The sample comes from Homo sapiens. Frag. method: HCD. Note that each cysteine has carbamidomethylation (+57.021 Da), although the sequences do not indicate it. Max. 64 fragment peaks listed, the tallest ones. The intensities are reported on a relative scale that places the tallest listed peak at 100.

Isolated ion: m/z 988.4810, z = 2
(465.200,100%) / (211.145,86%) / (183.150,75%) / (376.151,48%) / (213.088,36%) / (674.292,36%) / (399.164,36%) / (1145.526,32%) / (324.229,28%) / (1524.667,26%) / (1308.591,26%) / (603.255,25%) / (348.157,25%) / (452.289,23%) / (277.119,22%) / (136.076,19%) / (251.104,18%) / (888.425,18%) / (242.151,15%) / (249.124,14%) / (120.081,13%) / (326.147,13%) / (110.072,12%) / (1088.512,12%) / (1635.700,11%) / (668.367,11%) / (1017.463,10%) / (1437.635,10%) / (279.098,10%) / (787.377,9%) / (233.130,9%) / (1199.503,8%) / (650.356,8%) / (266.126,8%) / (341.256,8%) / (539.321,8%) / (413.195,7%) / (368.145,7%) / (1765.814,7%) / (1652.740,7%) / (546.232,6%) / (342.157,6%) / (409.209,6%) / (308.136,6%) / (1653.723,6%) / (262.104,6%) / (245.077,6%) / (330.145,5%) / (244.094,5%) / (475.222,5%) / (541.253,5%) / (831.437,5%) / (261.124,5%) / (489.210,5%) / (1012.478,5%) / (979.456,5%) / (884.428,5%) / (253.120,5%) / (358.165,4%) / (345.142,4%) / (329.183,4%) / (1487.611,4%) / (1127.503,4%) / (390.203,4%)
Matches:
  PIIQSEYGAETIAGFHQD (prob. 99%)
Error: +7.7 ppm
Explained intensity: 59%
Bonds covered: 14 of 17
From protein: Beta-glucuronidase (GUSB, P08236)
Organism: Homo sapiens
Measured neutral mass: 1974.947 Da
Residues whose order the peaks leave open: P1-I2, G8-A9, Q17-D18
Peaks accounted for: immonium H 110.072, immonium F 120.081, immonium Y 136.076, a2 183.150, b2 211.145, int IQ 242.151, y2-H2O 244.094, y2-NH3 245.077, y2 262.104, int HQ 266.126, b3 324.229, int IQS 329.183, int GFH 342.157, int QSE 345.142, y3 399.164, int FHQ 413.195, b4 452.289, b5 539.321, y4 546.232, y5 603.255, b6-H2O 650.356, b6 668.367, y6 674.292, y7 787.377, y8 888.425, y9 1017.463, y11 1145.526, y12 1308.591, y13 1437.635, y14 1524.667, y15-NH3 1635.700, y15 1652.740, y16 1765.814